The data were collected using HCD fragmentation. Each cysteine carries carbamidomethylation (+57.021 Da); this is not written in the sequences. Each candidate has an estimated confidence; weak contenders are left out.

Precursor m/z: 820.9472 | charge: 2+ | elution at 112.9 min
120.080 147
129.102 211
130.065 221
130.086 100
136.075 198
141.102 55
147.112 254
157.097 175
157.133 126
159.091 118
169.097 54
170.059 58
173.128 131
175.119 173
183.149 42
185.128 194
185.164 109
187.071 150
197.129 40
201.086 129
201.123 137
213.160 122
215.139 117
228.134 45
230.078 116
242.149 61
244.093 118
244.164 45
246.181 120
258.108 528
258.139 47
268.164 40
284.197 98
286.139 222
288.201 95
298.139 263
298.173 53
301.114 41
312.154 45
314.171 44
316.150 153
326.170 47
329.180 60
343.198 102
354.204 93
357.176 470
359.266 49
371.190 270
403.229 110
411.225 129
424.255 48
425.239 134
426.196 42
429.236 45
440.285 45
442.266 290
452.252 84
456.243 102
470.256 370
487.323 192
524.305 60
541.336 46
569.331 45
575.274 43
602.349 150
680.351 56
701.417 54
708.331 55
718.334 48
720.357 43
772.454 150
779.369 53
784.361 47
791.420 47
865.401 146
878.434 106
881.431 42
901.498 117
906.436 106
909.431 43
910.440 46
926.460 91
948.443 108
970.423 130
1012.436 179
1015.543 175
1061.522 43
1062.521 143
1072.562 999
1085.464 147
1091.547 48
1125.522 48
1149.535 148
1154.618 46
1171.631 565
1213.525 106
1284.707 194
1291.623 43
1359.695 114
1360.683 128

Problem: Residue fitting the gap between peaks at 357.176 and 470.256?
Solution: Here the gap is 113.080, a match for leucine or isoleucine (L/I) with its residue mass of 113.084.

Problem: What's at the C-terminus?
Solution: Lysine (K).

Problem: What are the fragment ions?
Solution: 147.112 (y1 +K), 246.181 (y2 +V), 359.266 (y3 +L), 487.323 (y4 +Q), 602.349 (y5 +D), 701.417 (y6 +V), 772.454 (y7 +A), 901.498 (y8 +E), 1015.543 (y9 +N), 1072.562 (y10 +G), 1171.631 (y11 +V), 1284.707 (y12 +L), 157.097 (b2 +VG), 286.139 (b3 +E), 357.176 (b4 +A), 470.256 (b5 +L), 569.331 (b6 +V), 130.086 (y1-NH3), 452.252 (b5-H2O), 129.102 (a2), 329.180 (a4), 442.266 (a5), 541.336 (a6), 258.108 (internal GEA), 284.197 (internal ALV), 301.114 (internal GNE), 314.171 (internal EAL), 371.190 (internal GEAL), 456.243 (internal VDQL)

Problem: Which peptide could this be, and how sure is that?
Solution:
1. VGEALVGNEAVDQLVK (confidence 0.99)

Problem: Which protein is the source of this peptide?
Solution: Signal recognition particle receptor subunit alpha (SRPRA, P08240), residues 550 to 565.